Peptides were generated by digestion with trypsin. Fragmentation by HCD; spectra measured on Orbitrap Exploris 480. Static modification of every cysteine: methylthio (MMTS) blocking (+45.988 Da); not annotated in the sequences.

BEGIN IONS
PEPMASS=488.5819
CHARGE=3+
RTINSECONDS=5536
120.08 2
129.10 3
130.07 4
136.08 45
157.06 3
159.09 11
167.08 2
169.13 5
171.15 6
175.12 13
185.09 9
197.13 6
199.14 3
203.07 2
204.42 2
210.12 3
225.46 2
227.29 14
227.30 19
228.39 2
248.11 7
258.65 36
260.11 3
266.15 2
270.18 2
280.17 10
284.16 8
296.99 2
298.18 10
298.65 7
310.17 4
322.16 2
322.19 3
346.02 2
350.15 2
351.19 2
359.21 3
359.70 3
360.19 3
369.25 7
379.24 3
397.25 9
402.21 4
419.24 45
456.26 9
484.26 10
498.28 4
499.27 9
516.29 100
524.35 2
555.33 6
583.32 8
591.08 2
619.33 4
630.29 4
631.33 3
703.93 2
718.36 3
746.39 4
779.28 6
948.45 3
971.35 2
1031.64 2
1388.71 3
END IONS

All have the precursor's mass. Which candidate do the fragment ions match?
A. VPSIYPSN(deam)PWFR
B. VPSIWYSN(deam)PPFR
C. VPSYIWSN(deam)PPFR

B, VPSIWYSN(deam)PPFR. Ion matches (b and y): 5 for A, 14 for B and 12 for C.

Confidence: 0.99
Peaks accounted for:
| m/z | ion |
|---|---|
| 120.08 | F immonium |
| 136.08 | Y immonium |
| 159.09 | W immonium |
| 167.08 | PS-H2O internal |
| 169.13 | a2 |
| 175.12 | y1 |
| 185.09 | PS internal |
| 197.13 | b2 |
| 203.07 | SN(deam) internal |
| 210.12 | y3++ |
| 258.65 | y4++ |
| 266.15 | b3-H2O |
| 280.17 | PSI-H2O internal |
| 284.16 | b3 |
| 298.18 | PSI internal |
| 322.16 | WY-CO internal |
| 322.19 | y2 |
| 350.15 | WY internal |
| 369.25 | a4 |
| 379.24 | b4-H2O |
| 397.25 | b4 |
| 402.21 | y3-NH3 |
| 419.24 | y3 |
| 484.26 | PSIW internal |
| 498.28 | y4-H2O |
| 499.27 | y4-NH3 |
| 516.29 | y4 |
| 555.33 | a5 |
| 583.32 | b5 |
| 631.33 | y5 |
| 718.36 | y6 |
| 746.39 | b6 |
| 948.45 | b8 |